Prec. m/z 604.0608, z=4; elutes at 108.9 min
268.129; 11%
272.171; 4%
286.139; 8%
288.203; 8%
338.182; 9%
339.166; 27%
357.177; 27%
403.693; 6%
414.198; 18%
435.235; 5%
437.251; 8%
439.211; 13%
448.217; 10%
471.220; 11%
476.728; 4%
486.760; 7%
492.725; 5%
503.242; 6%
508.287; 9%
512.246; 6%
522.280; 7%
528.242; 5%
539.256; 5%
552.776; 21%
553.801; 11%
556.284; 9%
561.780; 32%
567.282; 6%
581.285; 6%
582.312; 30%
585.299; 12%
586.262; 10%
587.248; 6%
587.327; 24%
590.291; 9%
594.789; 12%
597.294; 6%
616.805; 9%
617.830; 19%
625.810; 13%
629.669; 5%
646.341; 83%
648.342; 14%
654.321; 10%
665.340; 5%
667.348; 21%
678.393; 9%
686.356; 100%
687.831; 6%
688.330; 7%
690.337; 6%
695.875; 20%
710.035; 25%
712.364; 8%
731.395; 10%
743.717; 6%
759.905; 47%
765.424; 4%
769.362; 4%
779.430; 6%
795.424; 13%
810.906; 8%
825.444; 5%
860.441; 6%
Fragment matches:
ion	m/z
y2	338.182
y3	437.251
y4	508.287
y6	678.393
y7	765.424
y12 2+	553.801
y13 2+	582.312
y14 2+	617.830
y15 2+	646.341
y16 2+	695.875
y17 2+	731.395
y18 2+	759.905
y19 2+	795.424
b3	286.139
b4	357.177
b5	414.198
b6	471.220
b7	528.242
b3-H2O	268.129
b4-H2O	339.166
Peptide call: [Acetyl]-AATAGGGPGAAAGAVGAGGAAAASGLAVYR (confident, 99%)
Modifications: acetylation on the N-terminus; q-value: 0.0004; Source protein: SWI/SNF complex subunit SMARCC1 (Smarcc1, P97496); Protein positions: 2-31; Observed mass: 2412.214 Da; Residues whose order the peaks leave open: A1-T3, P8-A11, G19-A23, G25-L26, Y29-R30

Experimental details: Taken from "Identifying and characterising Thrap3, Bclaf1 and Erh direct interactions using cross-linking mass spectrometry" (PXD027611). Biological source: Mus musculus. The sample: strain: mouse embryonic stem cells; material: nuclear extract; treatment: DSSO cross-linking; extract: anti-ARID1A immunoprecipitation, high-pH reversed-phase fractionated. enzyme=trypsin. MS instrument: Orbitrap Fusion Lumos | fragmentation: CID.